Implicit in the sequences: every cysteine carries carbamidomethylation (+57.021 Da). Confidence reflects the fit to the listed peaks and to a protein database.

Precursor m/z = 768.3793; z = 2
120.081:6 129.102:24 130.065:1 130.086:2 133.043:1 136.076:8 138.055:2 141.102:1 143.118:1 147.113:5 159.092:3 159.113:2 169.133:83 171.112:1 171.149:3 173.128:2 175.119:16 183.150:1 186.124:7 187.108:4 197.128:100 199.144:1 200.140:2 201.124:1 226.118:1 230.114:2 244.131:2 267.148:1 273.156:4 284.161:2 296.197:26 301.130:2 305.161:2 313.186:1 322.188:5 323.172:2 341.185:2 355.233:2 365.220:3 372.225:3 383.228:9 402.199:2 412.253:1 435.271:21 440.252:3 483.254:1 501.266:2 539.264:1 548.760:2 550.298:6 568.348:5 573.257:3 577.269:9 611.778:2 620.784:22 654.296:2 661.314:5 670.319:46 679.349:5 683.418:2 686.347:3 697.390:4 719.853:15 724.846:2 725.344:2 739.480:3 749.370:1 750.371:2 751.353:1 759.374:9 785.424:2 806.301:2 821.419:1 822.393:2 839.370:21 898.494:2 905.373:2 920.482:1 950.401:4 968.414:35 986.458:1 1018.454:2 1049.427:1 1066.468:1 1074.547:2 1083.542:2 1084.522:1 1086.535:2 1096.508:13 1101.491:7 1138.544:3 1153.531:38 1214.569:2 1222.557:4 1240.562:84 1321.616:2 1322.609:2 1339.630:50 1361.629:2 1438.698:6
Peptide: PVVSGKECEDIFR [firm, 99%]
Modifications: only the fixed ones; Monoisotopic mass: 1534.7450 Da; Matched intensity: 85%; Bond coverage: 11 of 12; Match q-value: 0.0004; Species: Dicentrarchus labrax; Measured neutral mass: 1534.744 Da; Stretches of unproven order: C8-E9
Fragment ions:
- b2, 197.128
- y10, 1240.562
- a2, 169.133
- y11, 1339.630
- y11²⁺, 670.319
- y9, 1153.531
- y7, 968.414
- b3, 296.197
- y10²⁺, 620.784
- y3, 435.271
- y6, 839.370
- y1, 175.119
- y12²⁺, 719.853
- y8, 1096.508
- prec-H2O²⁺, 759.374
- b4, 383.228
- y9²⁺, 577.269
- internal GK, 186.124
- b10, 1101.491
- y12, 1438.698
- F immonium, 120.081
- y4, 550.298
- y2, 322.188
- y11-H2O²⁺, 661.314
- b6, 568.348
- internal VS, 187.108
- internal SGK, 273.156
- y10-H2O, 1222.557
- b7, 697.390
- y7-H2O, 950.401
- b4-H2O, 365.220
- internal VV-CO, 171.149
- b5, 440.252
- internal VSGK, 372.225
- y8²⁺, 548.760
- y11-NH3, 1322.609
- internal VSG, 244.131
- b12, 1361.629
- y11-H2O, 1321.616
- y2-NH3, 305.161
- y10-H2O²⁺, 611.778
- a4, 355.233
- b11, 1214.569
- internal VS-CO, 159.113
- internal SGKE, 402.199
- a5, 412.253
- b9, 986.458
- internal VSG-H2O, 226.118
- C(cam) immonium, 133.043
- internal VV, 199.144

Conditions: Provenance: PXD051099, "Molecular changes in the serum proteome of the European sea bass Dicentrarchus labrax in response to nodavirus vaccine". Taxon: Dicentrarchus labrax. Sample details: material: blood serum. Protein digestion was performed with trypsin. The instrument in this experiment was Orbitrap Exploris 480.